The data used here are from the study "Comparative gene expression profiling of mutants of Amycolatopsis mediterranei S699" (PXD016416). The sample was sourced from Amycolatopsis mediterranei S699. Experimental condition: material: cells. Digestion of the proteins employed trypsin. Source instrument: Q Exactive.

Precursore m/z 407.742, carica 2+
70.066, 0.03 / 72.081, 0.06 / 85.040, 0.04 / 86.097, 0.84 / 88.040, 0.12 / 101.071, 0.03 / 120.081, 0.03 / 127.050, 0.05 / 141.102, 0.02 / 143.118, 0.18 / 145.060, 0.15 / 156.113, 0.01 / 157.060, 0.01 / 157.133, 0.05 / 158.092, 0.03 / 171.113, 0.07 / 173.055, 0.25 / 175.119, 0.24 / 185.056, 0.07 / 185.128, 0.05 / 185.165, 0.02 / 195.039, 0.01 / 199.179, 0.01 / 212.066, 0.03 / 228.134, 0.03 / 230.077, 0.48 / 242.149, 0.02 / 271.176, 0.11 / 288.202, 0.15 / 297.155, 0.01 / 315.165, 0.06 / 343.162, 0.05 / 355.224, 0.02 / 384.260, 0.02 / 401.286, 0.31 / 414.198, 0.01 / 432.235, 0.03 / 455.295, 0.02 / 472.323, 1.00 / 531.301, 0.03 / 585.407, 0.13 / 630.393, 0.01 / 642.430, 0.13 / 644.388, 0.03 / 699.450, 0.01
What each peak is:
y(1)+ 175.12
y(2)+ 288.20
y(3)+ 401.29
y(4)+ 472.32
y(5)+ 585.41
y(6)+ 642.43
y(7)+ 699.45
b(2)+ 173.06
b(3)+ 230.08
b(4)+ 343.16
b(5)+ 414.20
y(1)-NH3+ 158.09
y(2)-NH3+ 271.18
y(3)-NH3+ 384.26
y(4)-NH3+ 455.30
b(3)-H2O+ 212.07
a(1)+ 88.04
a(2)+ 145.06
a(4)+ 315.17
int GL-CO 143.12
int LA-CO 157.13
int GL 171.11
int LA 185.13
int GGL 228.13
int GLA 242.15
imm L/I 86.10
Top candidate: DGGLAILR, probability 99%
PTMs: none
Molecular formula: C35H63N11O11
Monoisotopic mass: 813.4709 Da
Matched intensity: 89%
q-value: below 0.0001
Precursor neutral mass: 813.469 Da